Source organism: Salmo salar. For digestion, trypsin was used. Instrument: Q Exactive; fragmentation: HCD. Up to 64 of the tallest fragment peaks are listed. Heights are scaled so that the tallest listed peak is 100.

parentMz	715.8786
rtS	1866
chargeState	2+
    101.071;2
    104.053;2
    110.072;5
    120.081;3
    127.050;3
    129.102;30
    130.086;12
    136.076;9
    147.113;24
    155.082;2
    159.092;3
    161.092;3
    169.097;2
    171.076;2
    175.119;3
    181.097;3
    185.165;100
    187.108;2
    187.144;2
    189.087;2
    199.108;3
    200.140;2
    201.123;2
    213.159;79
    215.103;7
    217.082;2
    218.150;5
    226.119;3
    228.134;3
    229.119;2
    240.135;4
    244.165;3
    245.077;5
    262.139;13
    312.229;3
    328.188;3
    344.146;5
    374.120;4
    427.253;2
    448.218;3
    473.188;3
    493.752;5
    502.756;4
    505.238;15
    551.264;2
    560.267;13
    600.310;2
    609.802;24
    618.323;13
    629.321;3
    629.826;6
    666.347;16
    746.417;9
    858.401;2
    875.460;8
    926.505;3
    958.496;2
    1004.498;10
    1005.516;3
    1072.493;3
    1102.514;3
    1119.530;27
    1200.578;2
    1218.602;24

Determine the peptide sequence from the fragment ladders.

The neutral mass is 1429.743 Da for the 2+ precursor at m/z 715.8786.

Take water plus a proton (19.018) as the start and read the y series from the C-terminus:
y1 147.113: +128.095 = K
y2 262.139: +115.026 = D
y3 448.218: +186.079 = W
y4 505.238: +57.020 = G
y5 618.323: +113.085 = L/I
y6 746.417: +128.094 = K
y7 875.460: +129.043 = E
y8 1004.498: +129.038 = E
y9 1119.530: +115.032 = D
y10 1218.602: +99.072 = V
Subtracting the last y ion from MH+: 212.15 = a gap (could be L/I + V, in either order)

The b ions, taken from the N-terminus, build up from a proton (1.007):
b2 213.159: +212.152 = a gap (could be L/I + V, in either order)
b3 312.229: +99.070 = V
b4 427.253: +115.024 = D

These singly charged ions give only part of the sequence: <gap 212.152>VDEEKLGWDK. Any L could be I.

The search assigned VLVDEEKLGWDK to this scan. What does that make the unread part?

212.152 Da is VL, whose residues add up to 212.152.
The peptide's calculated mass is 1429.745 Da.

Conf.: 99%
Ions assigned:
y(1)+: 147.113
y(2)+: 262.139
y(3)+: 448.218
y(4)+: 505.238
y(5)+: 618.323
y(6)+: 746.417
y(7)+: 875.460
y(8)+: 1004.498
y(8)++: 502.756
y(9)+: 1119.530
y(9)++: 560.267
y(10)+: 1218.602
y(10)++: 609.802
y(11)++: 666.347
b(2)+: 213.159
b(3)+: 312.229
b(4)+: 427.253
y(1)-H2O+: 129.102
y(1)-NH3+: 130.086
y(5)-H2O+: 600.310
y(8)-H2O++: 493.752
y(9)-NH3+: 1102.514
y(9)-H2O++: 551.264
y(10)-H2O+: 1200.578
a(2)+: 185.165
internal VD-CO: 187.108
internal VD: 215.103
internal DE-CO: 217.082
internal DE: 245.077
internal LVD: 328.188
internal VDE: 344.146
internal DEE: 374.120
internal VDEE: 473.188
imm. W: 159.092